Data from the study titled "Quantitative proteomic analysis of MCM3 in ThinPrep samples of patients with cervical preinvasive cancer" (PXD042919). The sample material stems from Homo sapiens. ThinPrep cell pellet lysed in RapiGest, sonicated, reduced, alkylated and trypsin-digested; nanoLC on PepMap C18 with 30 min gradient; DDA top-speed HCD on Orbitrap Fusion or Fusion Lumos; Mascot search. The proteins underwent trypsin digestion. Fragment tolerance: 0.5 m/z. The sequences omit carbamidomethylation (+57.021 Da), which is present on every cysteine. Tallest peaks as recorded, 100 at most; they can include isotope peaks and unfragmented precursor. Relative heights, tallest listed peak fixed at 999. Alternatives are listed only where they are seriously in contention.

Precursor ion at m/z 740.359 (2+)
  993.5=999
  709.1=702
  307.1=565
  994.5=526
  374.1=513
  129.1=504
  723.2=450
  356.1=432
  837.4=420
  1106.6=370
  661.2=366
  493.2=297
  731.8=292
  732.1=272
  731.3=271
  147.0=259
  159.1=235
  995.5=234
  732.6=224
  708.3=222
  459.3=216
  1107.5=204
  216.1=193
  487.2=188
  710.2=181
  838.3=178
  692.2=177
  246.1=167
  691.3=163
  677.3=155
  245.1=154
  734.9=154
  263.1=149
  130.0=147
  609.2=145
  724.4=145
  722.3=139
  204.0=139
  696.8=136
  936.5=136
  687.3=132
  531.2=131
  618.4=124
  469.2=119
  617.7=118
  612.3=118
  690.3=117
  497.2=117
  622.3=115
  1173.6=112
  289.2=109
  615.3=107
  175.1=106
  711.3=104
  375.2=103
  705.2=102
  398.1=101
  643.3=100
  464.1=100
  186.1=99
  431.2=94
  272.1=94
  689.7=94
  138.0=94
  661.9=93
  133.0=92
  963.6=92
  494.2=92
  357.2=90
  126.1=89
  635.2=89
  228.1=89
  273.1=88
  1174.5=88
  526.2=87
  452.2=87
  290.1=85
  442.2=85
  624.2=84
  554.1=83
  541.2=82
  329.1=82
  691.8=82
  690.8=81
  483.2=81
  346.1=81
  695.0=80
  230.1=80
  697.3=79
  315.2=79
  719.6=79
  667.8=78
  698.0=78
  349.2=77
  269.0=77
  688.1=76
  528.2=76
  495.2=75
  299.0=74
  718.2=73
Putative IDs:
1. TGSQIGVKSEGECK - high, 99%
Formula: C59H102N18O24S | Bond coverage: 11 of 13 | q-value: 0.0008 | From protein: Serine protease inhibitor Kazal-type 5 (SPINK5, Q9NQ38) | Taxon: Homo sapiens | Measured neutral mass: 1478.703 Da | Order not shown by the fragments: T1-G2, G11-E12
Peak identities: 147.0 (y1), 307.1 (y2), 493.2 (y4), 622.3 (y5), 709.1 (y6), 837.4 (y7), 936.5 (y8), 993.5 (y9), 497.2 (y9(2+)), 1106.6 (y10), 661.2 (y12(2+)), 159.1 (b2), 246.1 (b3), 374.1 (b4), 487.2 (b5), 643.3 (b7), 1173.6 (b12), 129.1 (y1-18), 691.3 (y6-18), 692.2 (y6-17), 228.1 (b3-18), 356.1 (b4-18), 526.2 (b6-18), 459.3 (a5), 469.2 (b5-18 or y8(2+)), 731.3 (parent-18(2+)), 375.2 (b4 M+1), 494.2 (y4 M+1), 710.2 (y6 M+1), 838.3 (y7 M+1), 994.5 (y9 M+1), 1107.5 (y10 M+1), 1174.5 (b12 M+1)